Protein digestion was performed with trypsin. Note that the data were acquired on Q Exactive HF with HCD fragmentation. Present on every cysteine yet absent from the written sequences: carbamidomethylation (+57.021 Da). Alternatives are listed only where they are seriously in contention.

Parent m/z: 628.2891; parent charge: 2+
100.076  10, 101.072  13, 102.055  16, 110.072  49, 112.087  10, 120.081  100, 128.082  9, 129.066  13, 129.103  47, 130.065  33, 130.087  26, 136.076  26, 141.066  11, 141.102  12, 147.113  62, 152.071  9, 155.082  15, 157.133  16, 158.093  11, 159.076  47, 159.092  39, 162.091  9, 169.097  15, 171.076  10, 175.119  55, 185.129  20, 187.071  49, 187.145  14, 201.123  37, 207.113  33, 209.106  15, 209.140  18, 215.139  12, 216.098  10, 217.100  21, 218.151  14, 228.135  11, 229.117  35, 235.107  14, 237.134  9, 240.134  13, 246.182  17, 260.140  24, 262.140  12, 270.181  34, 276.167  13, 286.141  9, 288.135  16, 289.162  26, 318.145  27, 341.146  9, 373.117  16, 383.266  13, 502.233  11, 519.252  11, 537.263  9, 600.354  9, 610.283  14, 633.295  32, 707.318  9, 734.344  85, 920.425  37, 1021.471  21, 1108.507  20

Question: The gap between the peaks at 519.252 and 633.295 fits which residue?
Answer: The gap amounts to 114.043; the matching residue is asparagine (N) at residue mass 114.043.

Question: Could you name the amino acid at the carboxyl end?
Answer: Residue: arginine (R).

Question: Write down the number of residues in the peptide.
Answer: Its length is 10 residues.

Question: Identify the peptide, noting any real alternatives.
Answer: FSTWTNTENR (99%)

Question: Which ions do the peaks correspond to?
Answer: 175.119: y1 +R; 289.162: y2 +N; 519.252: y4 +TE; 633.295: y5 +N; 734.344: y6 +T; 920.425: y7 +W; 1021.471: y8 +T; 1108.507: y9 +S; 235.107: b2 +FS; 158.093: y1-NH3; 502.233: y4-NH3; 217.100: b2-H2O; 318.145: b3-H2O; 207.113: a2; 102.055: Imm-E; 112.087: Imm-R-NH3; 120.081: Imm-F; 159.092: Imm-W